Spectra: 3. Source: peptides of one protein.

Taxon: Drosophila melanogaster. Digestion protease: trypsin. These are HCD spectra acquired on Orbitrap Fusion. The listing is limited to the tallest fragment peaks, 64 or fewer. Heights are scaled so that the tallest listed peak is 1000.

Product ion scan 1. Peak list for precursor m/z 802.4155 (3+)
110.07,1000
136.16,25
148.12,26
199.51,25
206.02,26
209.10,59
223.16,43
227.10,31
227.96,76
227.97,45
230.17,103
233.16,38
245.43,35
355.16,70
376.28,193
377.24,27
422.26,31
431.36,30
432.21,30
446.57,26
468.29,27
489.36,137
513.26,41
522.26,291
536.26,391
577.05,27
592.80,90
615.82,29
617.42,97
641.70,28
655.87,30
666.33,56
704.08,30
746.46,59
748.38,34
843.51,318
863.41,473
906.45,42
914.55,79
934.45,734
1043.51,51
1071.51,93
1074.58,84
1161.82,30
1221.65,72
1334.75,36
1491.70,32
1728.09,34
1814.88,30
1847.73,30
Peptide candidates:
* [TMT6plex]-FQQDDAHIFC[Carbamidomethyl]APEQIK[TMT6plex]	0.99
Annotation:
110.07 H immonium
209.10 internal-AH
227.10 internal-PE
230.17 cleaved tag
355.16 internal-PEQ
376.28 y1
377.24 b1
422.26 y5^2+
489.36 y2
536.26 b7^2+
592.80 b8^2+
617.42 y3
666.33 b9^2+
746.46 y4
748.38 b4
843.51 y5
863.41 b5
906.45 a6
914.55 y6
934.45 b6
1043.51 a7
1071.51 b7
1074.58 y7
1221.65 y8
1334.75 y9
1491.70 b10

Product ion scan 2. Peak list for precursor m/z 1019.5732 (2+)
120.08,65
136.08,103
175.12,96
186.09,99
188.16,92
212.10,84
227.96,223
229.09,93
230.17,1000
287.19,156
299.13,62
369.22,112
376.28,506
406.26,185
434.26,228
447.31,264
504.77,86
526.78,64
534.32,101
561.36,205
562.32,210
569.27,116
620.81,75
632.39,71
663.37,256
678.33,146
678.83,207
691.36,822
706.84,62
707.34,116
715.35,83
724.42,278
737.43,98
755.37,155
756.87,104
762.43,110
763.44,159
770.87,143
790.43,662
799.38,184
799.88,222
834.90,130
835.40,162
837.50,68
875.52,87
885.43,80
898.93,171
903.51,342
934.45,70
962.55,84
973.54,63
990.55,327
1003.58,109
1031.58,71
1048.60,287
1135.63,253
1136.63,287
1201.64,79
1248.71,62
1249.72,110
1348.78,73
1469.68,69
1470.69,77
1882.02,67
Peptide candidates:
* [TMT6plex]-GFQEVISPNIYNAK[TMT6plex]	0.99
Annotation:
120.08 F immonium
136.08 Y immonium
186.09 internal-NA
212.10 internal-PN
230.17 cleaved tag
287.19 b1
299.13 internal-SPN
376.28 y1
406.26 a2
434.26 b2
447.31 y2
534.32 a3
561.36 y3
562.32 b3
663.37 a4
691.36 b4
724.42 y4
762.43 a5
790.43 b5
837.50 y5
875.52 a6
903.51 b6
962.55 a7
990.55 b7
1031.58 y7-17
1048.60 y7
1135.63 y8
1136.63 y8 M+1
1201.64 b9
1248.71 y9

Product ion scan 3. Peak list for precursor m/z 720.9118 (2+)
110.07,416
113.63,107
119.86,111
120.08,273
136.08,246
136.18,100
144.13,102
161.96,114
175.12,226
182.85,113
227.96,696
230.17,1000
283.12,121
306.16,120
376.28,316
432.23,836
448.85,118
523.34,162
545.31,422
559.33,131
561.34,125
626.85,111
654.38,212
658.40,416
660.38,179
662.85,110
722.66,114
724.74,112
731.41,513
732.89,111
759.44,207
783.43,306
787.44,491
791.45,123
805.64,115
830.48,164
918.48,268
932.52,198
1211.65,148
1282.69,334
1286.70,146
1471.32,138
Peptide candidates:
* [TMT6plex]-SDLLEMFK[TMT6plex]	0.99
Annotation:
120.08 F immonium
230.17 cleaved tag
376.28 y1
432.23 b2
523.34 y2
545.31 b3
654.38 y3
658.40 b4
759.44 a5
783.43 y4
787.44 b5
918.48 b6

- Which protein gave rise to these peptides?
  threonine--tRNA ligase (ThrRS, Q8MRL7).

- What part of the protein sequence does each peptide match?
  SDLLEMFK (250-257), GFQEVISPNIYNAK (394-407), FQQDDAHIFCAPEQIK (484-499).

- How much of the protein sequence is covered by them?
  Sequence coverage is 5% (38 of 747 residues).